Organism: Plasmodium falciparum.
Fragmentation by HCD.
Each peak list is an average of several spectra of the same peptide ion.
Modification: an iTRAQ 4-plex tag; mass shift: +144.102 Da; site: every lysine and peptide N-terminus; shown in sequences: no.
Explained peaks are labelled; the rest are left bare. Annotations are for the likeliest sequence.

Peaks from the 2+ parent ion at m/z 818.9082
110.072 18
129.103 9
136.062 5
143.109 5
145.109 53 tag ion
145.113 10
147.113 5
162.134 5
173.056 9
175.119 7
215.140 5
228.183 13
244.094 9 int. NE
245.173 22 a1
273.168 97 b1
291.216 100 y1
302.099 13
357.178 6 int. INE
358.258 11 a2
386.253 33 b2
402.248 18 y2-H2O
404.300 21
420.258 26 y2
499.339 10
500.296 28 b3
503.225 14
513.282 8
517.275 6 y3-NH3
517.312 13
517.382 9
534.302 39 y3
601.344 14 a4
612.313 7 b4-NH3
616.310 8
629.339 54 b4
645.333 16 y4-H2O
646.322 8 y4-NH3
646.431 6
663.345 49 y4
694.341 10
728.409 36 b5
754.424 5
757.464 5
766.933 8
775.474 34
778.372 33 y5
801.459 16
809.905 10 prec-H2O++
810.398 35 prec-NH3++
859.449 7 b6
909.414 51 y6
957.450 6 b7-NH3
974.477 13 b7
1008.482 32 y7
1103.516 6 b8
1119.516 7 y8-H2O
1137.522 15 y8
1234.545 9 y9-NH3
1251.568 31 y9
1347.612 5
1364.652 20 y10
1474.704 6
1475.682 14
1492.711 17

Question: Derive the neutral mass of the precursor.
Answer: The m/z less the proton mass (1.00728), all multiplied by 2, is 1635.802 Da.

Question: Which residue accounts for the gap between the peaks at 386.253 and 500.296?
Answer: The match is asparagine (N): gap 114.043, residue mass 114.043.

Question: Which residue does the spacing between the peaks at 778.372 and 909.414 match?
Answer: gap=131.042; residue=methionine (M); residue mass=131.040

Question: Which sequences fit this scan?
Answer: QINEVMDENEK
Posterior probability: 99%

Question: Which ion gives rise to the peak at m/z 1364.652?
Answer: The ion y10 accounts for m/z 1364.652: the last 10 residues (INEVMDENEK), charge 1+.